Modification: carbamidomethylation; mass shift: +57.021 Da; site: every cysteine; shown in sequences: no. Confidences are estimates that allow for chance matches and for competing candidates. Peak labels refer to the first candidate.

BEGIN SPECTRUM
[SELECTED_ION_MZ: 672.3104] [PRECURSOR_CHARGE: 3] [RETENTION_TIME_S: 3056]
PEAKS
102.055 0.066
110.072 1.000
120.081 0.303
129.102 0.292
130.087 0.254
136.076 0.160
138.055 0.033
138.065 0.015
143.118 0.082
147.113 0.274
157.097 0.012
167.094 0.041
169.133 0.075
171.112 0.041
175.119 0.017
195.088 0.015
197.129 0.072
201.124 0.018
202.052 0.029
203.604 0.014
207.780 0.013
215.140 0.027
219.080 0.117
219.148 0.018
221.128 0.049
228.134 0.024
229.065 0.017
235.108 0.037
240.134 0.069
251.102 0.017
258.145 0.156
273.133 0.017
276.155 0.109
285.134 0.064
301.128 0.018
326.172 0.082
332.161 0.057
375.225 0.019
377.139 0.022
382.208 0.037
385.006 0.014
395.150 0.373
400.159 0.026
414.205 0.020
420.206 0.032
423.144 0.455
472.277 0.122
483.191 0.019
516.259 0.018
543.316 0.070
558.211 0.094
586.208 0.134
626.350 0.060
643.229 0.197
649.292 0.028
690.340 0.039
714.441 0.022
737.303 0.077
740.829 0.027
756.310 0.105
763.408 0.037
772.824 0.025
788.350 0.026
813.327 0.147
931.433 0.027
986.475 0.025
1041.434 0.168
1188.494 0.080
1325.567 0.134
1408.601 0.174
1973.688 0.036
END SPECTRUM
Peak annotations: {"110.072": "immonium H", "423.144": "b4", "395.150": "a4", "120.081": "immonium F", "129.102": "y1-H2O", "147.113": "y1", "130.087": "y1-NH3", "643.229": "b6", "1408.601": "b13-CH4SO", "1041.434": "b10", "136.076": "immonium Y", "258.145": "y2-H2O", "813.327": "b8", "586.208": "b5", "1325.567": "b12", "472.277": "y4", "219.080": "int M[Oxidation]A", "276.155": "y2", "756.310": "b7", "558.211": "a5", "326.172": "int PVE", "143.118": "int GL-CO", "1188.494": "b11", "169.133": "int PV-CO", "197.129": "int PV", "543.316": "y5", "102.055": "immonium E", "285.134": "int FH", "626.350": "y6-CH4SO", "167.094": "int GH-CO", "171.112": "int GL", "690.340": "y6", "382.208": "y7-CH4SO++", "763.408": "y7-CH4SO", "400.159": "int DFH", "228.134": "int GLG", "414.205": "y7++", "375.225": "y3", "301.128": "int HY", "273.133": "int HY-CO", "229.065": "b2", "195.088": "int GH"}
Proposed sequence: MN[Ammonia-loss]GHYGLGIDFHM[Oxidation]APVEK
Confidence: 70%
Lower-ranked matches: none of these, 30%

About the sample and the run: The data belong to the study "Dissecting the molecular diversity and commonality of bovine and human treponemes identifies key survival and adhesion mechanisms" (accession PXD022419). Sample conditions: organism: Treponema pedis; material: cell pellet. The protease used was trypsin. Instrument | Q Exactive.